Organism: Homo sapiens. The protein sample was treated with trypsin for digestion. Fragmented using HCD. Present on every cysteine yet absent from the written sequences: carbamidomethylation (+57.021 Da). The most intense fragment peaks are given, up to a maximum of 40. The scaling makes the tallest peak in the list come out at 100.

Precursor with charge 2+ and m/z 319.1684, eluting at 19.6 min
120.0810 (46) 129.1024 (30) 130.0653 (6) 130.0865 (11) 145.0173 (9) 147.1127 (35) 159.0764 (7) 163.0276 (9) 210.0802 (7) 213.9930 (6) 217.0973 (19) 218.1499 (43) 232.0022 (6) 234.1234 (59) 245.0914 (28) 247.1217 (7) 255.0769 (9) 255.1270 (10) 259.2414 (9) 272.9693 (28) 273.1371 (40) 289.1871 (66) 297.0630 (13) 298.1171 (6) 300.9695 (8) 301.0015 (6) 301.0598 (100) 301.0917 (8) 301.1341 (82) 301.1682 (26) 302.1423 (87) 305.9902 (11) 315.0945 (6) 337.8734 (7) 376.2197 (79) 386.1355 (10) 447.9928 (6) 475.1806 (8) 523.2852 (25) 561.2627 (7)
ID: NFSAAK
Certainty: 0.99
Modifications: none
Share of listed intensity explained: 43%
Backbone bonds with an ion: 5 of 5
Neutral mass: 636.322 Da
Explained peaks:
| m/z | ion |
|---|---|
| 120.0810 | imm. F |
| 129.1024 | y1-H2O |
| 130.0865 | y1-NH3 |
| 147.1127 | y1 |
| 218.1499 | y2 |
| 234.1234 | a2 |
| 245.0914 | b2-NH3 |
| 289.1871 | y3 |
| 376.2197 | y4 |
| 523.2852 | y5 |